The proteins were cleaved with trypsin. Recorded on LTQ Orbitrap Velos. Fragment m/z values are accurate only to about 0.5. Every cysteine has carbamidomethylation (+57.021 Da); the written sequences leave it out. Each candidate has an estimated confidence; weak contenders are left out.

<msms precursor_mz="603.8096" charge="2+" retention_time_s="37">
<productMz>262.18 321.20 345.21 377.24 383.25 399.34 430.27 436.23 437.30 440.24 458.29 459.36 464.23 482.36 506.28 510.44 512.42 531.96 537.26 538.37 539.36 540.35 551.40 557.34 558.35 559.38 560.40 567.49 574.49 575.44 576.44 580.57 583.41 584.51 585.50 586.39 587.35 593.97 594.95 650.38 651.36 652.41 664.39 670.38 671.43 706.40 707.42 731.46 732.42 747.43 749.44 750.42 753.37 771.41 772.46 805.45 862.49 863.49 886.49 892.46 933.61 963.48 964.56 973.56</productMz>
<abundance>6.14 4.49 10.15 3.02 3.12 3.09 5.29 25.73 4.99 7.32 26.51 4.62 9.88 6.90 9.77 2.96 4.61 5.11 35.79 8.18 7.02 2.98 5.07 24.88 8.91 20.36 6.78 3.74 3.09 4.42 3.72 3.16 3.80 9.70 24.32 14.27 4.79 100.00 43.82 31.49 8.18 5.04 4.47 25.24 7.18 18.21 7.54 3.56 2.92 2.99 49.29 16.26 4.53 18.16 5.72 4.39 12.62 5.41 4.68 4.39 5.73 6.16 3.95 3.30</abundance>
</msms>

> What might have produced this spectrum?
GSEAIVLTDSSK, 99%

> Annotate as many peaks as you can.
749.44 [y7], 537.26 [y5], 650.38 [y6], 458.29 [b5], 436.23 [y4], 670.38 [b7], 557.34 [b6], 771.41 [b8], 750.42 [y7 M+1], 862.49 [y8], 345.21 [b4], 558.35 [b6 M+1], 538.37 [y5 M+1], 651.36 [y6 M+1], 440.24 [b5-H2O], 671.43 [b7 M+1], 933.61 [y9], 772.46 [b8 M+1], 863.49 [y8 M+1], 430.27 [a5], 437.30 [y4 M+1], 886.49 [b9], 459.36 [b5 M+1], 753.37 [b8-H2O], 321.20 [y3], 731.46 [y7-H2O], 973.56 [b10]

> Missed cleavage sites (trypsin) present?
Missed cleavages: none.